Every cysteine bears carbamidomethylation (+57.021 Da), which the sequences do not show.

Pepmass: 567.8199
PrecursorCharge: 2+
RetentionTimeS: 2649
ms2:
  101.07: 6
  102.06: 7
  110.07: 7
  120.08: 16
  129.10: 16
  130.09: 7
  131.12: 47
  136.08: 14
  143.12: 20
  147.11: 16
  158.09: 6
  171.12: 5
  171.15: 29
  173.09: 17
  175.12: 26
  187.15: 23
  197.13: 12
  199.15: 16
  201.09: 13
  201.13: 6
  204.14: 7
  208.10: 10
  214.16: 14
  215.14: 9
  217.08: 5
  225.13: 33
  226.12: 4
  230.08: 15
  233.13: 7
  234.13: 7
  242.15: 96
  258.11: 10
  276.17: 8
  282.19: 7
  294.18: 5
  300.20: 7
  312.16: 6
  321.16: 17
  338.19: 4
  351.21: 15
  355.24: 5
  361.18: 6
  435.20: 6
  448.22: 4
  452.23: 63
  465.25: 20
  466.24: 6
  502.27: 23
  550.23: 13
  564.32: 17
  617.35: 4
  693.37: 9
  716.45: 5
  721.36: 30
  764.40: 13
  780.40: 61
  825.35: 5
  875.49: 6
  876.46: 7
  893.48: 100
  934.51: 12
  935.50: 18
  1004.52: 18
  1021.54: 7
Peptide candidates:
#1 IQISEVNGFK (secure, 99%)
Formula: C51H83N13O16 | Intensity explained: 49% | Bonds covered: 9 of 9 | Residues the ladder does not order: none
Annotation:
147.11  y1
294.18  y2
351.21  y3
465.25  y4
564.32  y5
693.37  y6
780.40  y7
893.48  y8
1021.54  y9
242.15  b2
355.24  b3
129.10  y1-18
130.09  y1-17
448.22  y4-17
876.46  y8-17
1004.52  y9-17
502.27  y9-18^2+
225.13  b2-17
214.16  a2
201.13  int. IS
217.08  int. SE
101.07  Imm-Q
102.06  Imm-E
120.08  Imm-F

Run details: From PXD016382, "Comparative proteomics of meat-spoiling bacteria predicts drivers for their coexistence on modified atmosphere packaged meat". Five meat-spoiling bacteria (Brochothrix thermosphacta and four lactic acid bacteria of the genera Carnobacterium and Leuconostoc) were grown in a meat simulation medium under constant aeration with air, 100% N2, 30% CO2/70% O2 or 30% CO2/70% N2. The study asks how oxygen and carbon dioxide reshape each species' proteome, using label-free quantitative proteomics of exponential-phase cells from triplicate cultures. Digestion enzyme: trypsin. Mass spectrometer Q Exactive HF-X, fragmentation HCD.